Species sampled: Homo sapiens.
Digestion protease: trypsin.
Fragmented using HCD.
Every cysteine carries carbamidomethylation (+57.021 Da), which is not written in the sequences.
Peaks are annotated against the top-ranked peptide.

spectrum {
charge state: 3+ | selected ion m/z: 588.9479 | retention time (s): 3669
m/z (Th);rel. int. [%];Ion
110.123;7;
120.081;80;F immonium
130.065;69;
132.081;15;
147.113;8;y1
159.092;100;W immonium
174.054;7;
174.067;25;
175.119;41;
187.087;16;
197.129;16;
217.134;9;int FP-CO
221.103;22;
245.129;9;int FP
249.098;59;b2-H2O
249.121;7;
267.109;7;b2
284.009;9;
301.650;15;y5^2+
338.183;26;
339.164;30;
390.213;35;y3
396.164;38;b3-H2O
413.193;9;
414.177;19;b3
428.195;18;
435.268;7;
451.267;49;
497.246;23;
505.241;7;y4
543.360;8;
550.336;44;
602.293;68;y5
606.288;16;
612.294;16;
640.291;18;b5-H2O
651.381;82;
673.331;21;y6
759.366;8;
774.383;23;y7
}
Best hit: Q[+0.9840]HFPFFWTAPDGWK, 70%; or QHFPFFWTAPDGWK picked at isotope +1, 20%
Deamidation and a 13C precursor both add about 1 Da.
From protein: Forkhead box protein R2 (FOXR2, Q6PJQ5)
Precursor neutral mass: 1763.822 Da